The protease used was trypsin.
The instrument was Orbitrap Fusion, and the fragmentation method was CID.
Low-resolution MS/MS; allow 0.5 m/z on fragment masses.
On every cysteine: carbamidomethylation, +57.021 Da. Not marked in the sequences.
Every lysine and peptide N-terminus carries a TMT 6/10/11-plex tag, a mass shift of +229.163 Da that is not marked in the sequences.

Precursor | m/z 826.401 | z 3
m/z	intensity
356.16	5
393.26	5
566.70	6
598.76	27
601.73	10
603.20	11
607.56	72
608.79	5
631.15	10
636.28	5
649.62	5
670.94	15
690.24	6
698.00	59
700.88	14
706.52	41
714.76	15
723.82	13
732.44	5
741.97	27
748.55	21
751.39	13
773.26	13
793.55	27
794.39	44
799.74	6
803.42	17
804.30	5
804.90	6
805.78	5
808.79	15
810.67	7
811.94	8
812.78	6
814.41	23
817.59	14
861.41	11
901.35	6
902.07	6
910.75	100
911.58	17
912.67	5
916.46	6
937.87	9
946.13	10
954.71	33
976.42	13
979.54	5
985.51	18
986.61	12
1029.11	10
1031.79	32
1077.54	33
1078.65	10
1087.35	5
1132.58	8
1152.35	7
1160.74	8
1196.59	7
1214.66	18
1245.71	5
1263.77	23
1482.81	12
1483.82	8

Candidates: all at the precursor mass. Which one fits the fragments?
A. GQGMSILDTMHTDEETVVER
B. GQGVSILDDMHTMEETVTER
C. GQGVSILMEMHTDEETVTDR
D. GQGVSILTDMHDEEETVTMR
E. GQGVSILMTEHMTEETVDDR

Candidate A.

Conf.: 0.99
Assignments: b4 or y5 = 603.20; y10^2 = 607.56; b5 = 690.24; b11^2 = 700.88; y12^2 = 723.82; y6 = 732.44; b12^2 = 751.39; b6 = 803.42; b6 iso1 = 804.30; b13^2 = 808.79; y7 = 861.41; b7 = 916.46; b15^2 or y16^2 = 937.87; y8 = 976.42; b16-H2O^2 = 979.54; b17-H2O^2 = 1029.11; b8 or y18^2 = 1031.79; y9 = 1077.54; y9 iso1 = 1078.65; b9 = 1132.58; b19^2 = 1152.35; y10-H2O = 1196.59; y10 = 1214.66; b10-H2O = 1245.71; b10 = 1263.77